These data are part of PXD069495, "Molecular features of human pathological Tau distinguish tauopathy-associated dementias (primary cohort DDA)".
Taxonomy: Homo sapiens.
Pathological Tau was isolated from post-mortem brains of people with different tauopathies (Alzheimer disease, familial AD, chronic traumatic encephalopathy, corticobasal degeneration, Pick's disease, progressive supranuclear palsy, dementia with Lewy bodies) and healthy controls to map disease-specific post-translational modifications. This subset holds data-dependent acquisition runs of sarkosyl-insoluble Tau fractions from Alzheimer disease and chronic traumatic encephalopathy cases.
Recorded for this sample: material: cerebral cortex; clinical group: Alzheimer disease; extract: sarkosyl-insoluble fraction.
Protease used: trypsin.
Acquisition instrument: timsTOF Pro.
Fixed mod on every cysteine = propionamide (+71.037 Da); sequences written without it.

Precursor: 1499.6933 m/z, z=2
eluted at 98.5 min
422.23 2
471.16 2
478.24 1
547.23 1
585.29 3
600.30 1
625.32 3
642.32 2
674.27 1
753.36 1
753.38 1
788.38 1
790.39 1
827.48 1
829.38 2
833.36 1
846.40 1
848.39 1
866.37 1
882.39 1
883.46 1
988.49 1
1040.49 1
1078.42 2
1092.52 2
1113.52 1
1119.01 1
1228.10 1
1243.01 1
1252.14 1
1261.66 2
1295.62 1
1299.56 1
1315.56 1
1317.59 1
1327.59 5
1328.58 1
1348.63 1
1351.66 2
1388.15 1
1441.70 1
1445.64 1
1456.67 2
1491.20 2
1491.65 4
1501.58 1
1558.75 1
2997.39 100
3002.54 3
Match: QVEVDAQQCMLEILDTAGTEQFTAMR (highly likely)
Calculated monoisotopic mass: 2997.3882 Da
Error: -5.4 ppm
Intensity explained: 9%
Cleavages seen: 7 of 25
Fragment matches:
422.23 2 [?]
471.16 2 [?]
478.24 1 [y4+]
547.23 1 [?]
585.29 3 [?]
600.30 1 [?]
625.32 3 [y5+]
642.32 2 [?]
674.27 1 [?]
753.36 1 [?]
753.38 1 [y6+]
788.38 1 [?]
790.39 1 [?]
827.48 1 [?]
829.38 2 [?]
833.36 1 [?]
846.40 1 [?]
848.39 1 [?]
866.37 1 [?]
882.39 1 [?]
883.46 1 [?]
988.49 1 [?]
1040.49 1 [y9+]
1078.42 2 [?]
1092.52 2 [?]
1113.52 1 [?]
1119.01 1 [?]
1228.10 1 [?]
1243.01 1 [?]
1252.14 1 [?]
1261.66 2 [?]
1295.62 1 [?]
1299.56 1 [b11-NH3+]
1315.56 1 [?]
1317.59 1 [?]
1327.59 5 [y12+]
1328.58 1 [?]
1348.63 1 [?]
1351.66 2 [?]
1388.15 1 [?]
1441.70 1 [?]
1445.64 1 [b12+]
1456.67 2 [?]
1491.20 2 [precursor-NH3++]
1491.65 4 [?]
1501.58 1 [?]
1558.75 1 [b13+]
2997.39 100 [?]
3002.54 3 [?]